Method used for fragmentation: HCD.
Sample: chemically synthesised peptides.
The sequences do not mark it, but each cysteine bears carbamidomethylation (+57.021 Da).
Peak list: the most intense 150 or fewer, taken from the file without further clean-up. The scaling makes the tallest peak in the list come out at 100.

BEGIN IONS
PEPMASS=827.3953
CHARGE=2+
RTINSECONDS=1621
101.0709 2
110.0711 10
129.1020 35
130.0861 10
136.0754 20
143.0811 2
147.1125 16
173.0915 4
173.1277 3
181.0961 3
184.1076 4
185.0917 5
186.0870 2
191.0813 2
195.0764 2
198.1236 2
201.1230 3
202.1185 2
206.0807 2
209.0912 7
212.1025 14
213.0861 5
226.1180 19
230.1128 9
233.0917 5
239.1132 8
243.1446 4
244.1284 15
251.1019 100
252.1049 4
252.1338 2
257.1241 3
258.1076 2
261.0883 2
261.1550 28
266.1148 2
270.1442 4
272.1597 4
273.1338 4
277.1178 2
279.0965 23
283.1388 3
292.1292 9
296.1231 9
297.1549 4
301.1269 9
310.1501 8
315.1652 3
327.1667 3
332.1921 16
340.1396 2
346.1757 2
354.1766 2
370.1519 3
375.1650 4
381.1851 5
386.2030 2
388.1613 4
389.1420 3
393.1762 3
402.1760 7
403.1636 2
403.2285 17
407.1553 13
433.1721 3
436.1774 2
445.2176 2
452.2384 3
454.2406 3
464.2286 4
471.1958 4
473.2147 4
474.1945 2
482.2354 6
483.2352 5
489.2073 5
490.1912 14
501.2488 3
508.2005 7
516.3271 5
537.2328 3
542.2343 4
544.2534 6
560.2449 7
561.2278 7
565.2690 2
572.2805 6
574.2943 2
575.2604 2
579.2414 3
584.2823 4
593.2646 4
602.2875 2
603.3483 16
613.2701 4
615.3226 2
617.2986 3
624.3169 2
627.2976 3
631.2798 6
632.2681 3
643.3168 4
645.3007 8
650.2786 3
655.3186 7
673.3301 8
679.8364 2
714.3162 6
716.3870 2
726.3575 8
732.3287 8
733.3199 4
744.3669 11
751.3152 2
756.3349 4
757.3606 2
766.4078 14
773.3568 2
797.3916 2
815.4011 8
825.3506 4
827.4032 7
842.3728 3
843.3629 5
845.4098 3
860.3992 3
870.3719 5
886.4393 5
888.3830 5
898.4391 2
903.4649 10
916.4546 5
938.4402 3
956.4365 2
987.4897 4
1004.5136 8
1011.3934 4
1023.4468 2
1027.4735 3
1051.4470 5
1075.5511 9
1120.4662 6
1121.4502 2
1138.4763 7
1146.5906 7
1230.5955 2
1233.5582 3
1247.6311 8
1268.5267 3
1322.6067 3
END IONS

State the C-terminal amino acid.
Lysine [K].

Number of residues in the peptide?
15 residues long.

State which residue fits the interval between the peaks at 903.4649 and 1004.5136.
That is a gap of 101.0487, so it matches threonine (T) (residue mass 101.0477).

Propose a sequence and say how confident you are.
1. DYQTAATHYSIAANK - 99%

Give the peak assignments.
a2 = 251.1019, y1-H2O = 129.1020, y2 = 261.1550, b2 = 279.0965, imm. Y = 136.0754, y4 = 403.2285, y3 = 332.1921, y6 = 603.3483, y1 = 147.1125, y2-NH3 = 244.1284, b4-H2O = 490.1912, int QT-H2O = 212.1025, y7 = 766.4078, b3 = 407.1553, y1-NH3 = 130.0861, imm. H = 110.0711, y8 = 903.4649, y10 = 1075.5511, int HY = 301.1269, int YQ = 292.1292, int QT = 230.1128, int TH = 239.1132, y9 = 1004.5136, int ATH = 310.1501, y12 = 1247.6311, b5-H2O = 561.2278, b4 = 508.2005, int THY = 402.1760, y11 = 1146.5906, b10 = 1138.4763, b10-H2O = 1120.4662, int THYS = 489.2073, b9 = 1051.4470, y8-NH3 = 886.4393, b8-H2O = 870.3719, int AATH = 381.1851, b8 = 888.3830, int HYS = 388.1613, y2-H2O = 243.1446, int YQT-H2O = 375.1650, int HY-CO = 273.1338, int ATHY = 473.2147, b7-H2O = 733.3199, int TA = 173.0915, a2 13C = 252.1049, y9-NH3 = 987.4897, int SIA = 272.1597, y8++ = 452.2384, int HYS-H2O = 370.1519, int SI = 201.1230, y3-NH3 = 315.1652, b3-H2O = 389.1420, int SI-CO = 173.1277, b12 = 1322.6067, b6-H2O = 632.2681, b6 = 650.2786, int YQT = 393.1762, b5 = 579.2414, int AAN = 257.1241, b11-H2O = 1233.5582, y13-NH3++ = 679.8364, imm. Q = 101.0709, b8-NH3++ = 436.1774, b2-H2O = 261.0883, int QT-CO = 202.1185, y4-NH3 = 386.2030, int AN = 186.0870, y12++ = 624.3169, a9 = 1023.4468, b10-NH3 = 1121.4502, int AA = 143.0811

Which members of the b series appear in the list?
b2, b3, b4, b5, b6, b8, b9, b10 and b12.

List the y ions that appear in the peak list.
y1, y2, y3, y4, y6, y7, y8, y9, y10, y11 and y12.

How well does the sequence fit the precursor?
The calculated m/z equals 827.3970; accordingly, the error equals -2.1 ppm.